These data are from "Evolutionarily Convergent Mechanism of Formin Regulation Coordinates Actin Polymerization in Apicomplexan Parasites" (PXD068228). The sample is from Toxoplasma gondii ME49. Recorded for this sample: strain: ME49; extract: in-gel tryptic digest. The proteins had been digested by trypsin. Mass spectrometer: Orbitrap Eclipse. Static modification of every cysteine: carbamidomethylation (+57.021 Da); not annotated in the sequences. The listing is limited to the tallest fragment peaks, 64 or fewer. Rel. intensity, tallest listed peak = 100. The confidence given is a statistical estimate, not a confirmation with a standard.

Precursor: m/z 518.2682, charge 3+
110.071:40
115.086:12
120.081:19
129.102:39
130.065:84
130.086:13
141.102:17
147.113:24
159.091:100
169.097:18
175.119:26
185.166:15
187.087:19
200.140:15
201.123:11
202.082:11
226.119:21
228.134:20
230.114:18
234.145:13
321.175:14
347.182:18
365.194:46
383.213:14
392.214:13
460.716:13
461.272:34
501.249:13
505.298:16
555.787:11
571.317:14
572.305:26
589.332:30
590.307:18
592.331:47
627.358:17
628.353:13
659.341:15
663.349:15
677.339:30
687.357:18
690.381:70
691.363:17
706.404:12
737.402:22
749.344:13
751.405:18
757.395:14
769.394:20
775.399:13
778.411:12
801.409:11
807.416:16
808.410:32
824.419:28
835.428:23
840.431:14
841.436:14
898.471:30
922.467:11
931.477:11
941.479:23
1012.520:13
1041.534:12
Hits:
1. KSVASSASGWSLASSK, probability 90%
Elemental formula: C66H109N19O24; Calculated monoisotopic mass: 1551.7893 Da; Mass error: -4.2 ppm; Intensity explained: 25%; Bonds covered: 9 of 15; Protein's organism: Toxoplasma gondii; Observed mass: 1551.783 Da; Order taken from the database: K1-A7
Fragment annotation:
W immonium: 159.091
y6: 592.331
y1-H2O: 129.102
y1: 147.113
y8: 835.428
b5-H2O^2: 228.134
y5: 505.298
y3: 321.175
b9: 775.399
y1-NH3: 130.086
y4: 392.214
y2: 234.145
y7: 778.411
y9: 922.467